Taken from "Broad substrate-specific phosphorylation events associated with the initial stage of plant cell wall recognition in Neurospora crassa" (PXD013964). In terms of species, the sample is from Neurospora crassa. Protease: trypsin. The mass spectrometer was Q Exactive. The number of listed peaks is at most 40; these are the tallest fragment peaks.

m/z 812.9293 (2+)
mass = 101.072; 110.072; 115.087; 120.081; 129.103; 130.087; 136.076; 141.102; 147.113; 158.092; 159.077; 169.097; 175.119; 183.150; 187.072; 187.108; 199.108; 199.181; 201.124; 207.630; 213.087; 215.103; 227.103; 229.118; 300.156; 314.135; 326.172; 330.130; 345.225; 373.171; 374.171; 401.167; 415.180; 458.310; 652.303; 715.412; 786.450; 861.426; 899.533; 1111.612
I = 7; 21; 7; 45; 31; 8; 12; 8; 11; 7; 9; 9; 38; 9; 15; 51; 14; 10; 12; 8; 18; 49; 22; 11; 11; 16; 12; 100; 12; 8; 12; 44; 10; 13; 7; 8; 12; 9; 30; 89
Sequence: DVDALPDLAQELGIR - near certain
Elemental formula: C70H117N19O25
Error: -1.7 ppm
Matched intensity: 68%
Bond coverage: 10 of 14
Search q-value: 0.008
Measured neutral mass: 1623.844 Da
Peptide ends: one end was not made by the enzyme
Annotated peaks:
mz,ion
330.130,b3
1111.612,y10
187.108,a2
215.103,b2
401.167,b4
175.119,y1
899.533,y8
213.087,int(PD)
187.072,int(DA)
458.310,y4
345.225,y3
326.172,int(LPD)
786.450,y7
201.124,int(DL-CO)
229.118,int(DL)
300.156,int(DAL)
159.077,int(DA-CO)
715.412,y6
373.171,a4
101.072,imm Q
158.092,y1-NH3